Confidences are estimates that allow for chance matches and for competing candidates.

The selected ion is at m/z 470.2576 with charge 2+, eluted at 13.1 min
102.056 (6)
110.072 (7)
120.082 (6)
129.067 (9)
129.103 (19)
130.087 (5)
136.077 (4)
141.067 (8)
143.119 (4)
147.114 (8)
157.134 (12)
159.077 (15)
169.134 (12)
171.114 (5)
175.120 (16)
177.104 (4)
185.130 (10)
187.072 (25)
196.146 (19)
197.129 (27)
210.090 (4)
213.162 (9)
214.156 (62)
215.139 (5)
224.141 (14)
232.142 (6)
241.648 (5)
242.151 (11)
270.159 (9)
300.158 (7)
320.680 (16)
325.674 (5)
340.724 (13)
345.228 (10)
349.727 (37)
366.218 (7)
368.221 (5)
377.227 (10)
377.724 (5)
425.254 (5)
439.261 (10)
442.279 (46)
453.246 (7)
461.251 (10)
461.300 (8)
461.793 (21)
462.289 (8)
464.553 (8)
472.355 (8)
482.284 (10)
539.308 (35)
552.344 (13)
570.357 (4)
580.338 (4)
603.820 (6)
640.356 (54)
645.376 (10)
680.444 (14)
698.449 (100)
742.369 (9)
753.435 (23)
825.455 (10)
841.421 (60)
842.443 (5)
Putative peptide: GELTGHLGR, 99%
Modified residues: none | Calculated monoisotopic mass: 938.4934 Da | Precursor error: +7.7 ppm | Bonds covered: 7 of 8 | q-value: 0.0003 | Protein match: GTPase (C3Y92_08865, A0A4P6HMW0) | Position in protein: 15-23 | Neutral mass: 938.501 Da
Matched peaks: y1 +R = 175.120; y2 +G = 232.142; y3 +L = 345.228; y4 +H = 482.284; y4++ = 241.648; y5 +G = 539.308; y5++ = 270.159; y6 +T = 640.356; y6++ = 320.680; y7 +L = 753.435; y7++ = 377.227; b2 +GE = 187.072; b3 +L = 300.158; y7-H2O++ = 368.221; a2 = 159.077; precursor-H2O++ = 461.251; immonium E = 102.056; immonium H = 110.072

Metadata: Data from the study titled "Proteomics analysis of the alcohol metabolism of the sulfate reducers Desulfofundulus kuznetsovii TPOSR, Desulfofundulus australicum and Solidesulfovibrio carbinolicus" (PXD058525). Sample details: material: cells; genotype: wild type; treatment: electron donor: methanol; dose: 20 mM; medium: sulfate basal medium with cobalt and vitamin B12; time: mid-exponential phase. Enzyme used for proteolysis: trypsin. Instrument used: Orbitrap Exploris 480. Fragmentation used: HCD.